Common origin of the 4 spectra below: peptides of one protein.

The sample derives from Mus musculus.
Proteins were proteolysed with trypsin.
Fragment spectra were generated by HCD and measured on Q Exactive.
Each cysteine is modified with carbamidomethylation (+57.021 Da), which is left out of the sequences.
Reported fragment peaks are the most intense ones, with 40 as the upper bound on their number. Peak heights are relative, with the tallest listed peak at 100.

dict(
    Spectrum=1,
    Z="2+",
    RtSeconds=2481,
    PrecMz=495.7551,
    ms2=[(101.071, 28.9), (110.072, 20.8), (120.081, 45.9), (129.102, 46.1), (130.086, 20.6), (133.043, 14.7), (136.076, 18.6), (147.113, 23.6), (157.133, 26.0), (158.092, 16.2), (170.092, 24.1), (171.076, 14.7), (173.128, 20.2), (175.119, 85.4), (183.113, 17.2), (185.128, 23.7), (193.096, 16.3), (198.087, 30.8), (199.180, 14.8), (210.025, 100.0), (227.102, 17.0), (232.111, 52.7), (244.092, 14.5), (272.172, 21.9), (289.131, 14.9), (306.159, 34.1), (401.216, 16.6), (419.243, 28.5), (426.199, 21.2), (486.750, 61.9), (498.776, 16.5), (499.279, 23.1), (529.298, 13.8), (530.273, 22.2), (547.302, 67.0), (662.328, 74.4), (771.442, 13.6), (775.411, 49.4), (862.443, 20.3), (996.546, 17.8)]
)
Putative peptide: QSLDQLMR (prob. 0.99)
Assigned peaks: 101.071 is a1, 158.092 is y1-NH3, 175.119 is y1, 198.087 is b2-H2O, 244.092 is int(DQ), 289.131 is y2-NH3, 306.159 is y2, 419.243 is y3, 426.199 is b4-H2O, 486.750 is parent-H2O^2, 530.273 is y4-NH3, 547.302 is y4, 662.328 is y5, 775.411 is y6, 862.443 is y7

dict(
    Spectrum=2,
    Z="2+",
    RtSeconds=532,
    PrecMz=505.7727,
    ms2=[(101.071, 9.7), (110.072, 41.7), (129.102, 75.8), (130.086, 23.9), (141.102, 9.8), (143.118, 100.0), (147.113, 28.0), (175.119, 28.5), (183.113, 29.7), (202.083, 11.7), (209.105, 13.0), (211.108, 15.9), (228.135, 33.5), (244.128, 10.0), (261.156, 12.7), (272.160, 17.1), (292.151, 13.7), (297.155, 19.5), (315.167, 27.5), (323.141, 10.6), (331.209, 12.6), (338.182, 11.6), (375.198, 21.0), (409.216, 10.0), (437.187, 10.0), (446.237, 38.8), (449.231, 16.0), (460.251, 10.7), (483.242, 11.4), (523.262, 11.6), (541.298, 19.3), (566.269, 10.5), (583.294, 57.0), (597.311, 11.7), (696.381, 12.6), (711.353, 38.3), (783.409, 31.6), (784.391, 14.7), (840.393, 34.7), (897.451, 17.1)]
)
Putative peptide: LNSIHANNK (prob. 0.99)
Assigned peaks: 110.072 is immonium H, 129.102 is y1-H2O, 130.086 is y1-NH3, 147.113 is y1, 202.083 is int(NS), 209.105 is int(HA), 211.108 is b2-NH3, 228.135 is b2, 244.128 is y2-NH3, 261.156 is y2, 292.151 is y5^2, 297.155 is b3-H2O, 315.167 is b3, 338.182 is int(SIH), 375.198 is y3, 437.187 is int(HANN), 446.237 is y4, 449.231 is y8^2, 566.269 is y5-NH3, 583.294 is y5, 696.381 is y6, 783.409 is y7, 897.451 is y8

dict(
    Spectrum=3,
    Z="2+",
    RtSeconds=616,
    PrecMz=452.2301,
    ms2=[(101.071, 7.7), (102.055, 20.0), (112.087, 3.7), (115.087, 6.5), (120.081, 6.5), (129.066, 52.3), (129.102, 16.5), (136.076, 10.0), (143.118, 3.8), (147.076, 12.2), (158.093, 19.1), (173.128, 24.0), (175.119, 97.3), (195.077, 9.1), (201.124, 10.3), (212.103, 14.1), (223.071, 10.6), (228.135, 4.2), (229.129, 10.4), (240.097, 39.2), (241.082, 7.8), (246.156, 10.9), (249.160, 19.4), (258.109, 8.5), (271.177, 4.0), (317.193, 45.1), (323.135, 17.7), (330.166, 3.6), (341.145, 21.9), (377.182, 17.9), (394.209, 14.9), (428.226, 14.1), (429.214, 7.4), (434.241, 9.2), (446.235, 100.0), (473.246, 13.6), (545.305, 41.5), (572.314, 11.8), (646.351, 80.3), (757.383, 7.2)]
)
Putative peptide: EQTVEAAR (prob. 0.99)
Assigned peaks: 101.071 is immonium Q, 102.055 is a1, 112.087 is immonium R-NH3, 158.093 is y1-NH3, 173.128 is int(TV-CO), 175.119 is y1, 201.124 is int(TV), 229.129 is y2-NH3, 240.097 is b2-H2O, 241.082 is b2-NH3, 246.156 is y2, 258.109 is b2, 317.193 is y3, 330.166 is int(TVE), 341.145 is b3-H2O, 428.226 is y4-H2O, 446.235 is y4, 545.305 is y5, 646.351 is y6, 757.383 is y7-NH3

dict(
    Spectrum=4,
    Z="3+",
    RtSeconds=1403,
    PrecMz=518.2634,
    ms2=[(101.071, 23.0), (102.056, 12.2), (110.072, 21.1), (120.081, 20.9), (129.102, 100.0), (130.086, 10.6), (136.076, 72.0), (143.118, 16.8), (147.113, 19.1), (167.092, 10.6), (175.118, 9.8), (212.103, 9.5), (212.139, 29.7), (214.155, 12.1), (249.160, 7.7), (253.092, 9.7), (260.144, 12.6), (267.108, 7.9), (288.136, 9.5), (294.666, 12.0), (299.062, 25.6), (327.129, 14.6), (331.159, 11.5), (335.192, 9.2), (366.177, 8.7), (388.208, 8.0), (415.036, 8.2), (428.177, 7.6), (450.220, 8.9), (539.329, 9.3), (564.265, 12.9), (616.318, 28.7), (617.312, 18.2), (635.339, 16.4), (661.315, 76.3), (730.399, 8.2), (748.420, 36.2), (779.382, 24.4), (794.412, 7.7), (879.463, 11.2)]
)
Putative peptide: LHHEVYLPNDTSK (prob. 0.99)
Assigned peaks: 102.056 is immonium E, 110.072 is immonium H, 129.102 is y1-H2O, 130.086 is y1-NH3, 136.076 is immonium Y, 147.113 is y1, 327.129 is int(PND), 331.159 is y6^2, 335.192 is y3, 366.177 is int(HEV), 388.208 is b3, 428.177 is int(PNDT), 450.220 is y4, 564.265 is y5, 616.318 is b5, 661.315 is y6, 779.382 is b6

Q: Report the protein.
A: Unconventional myosin-VIIb (Myo7b, Q99MZ6).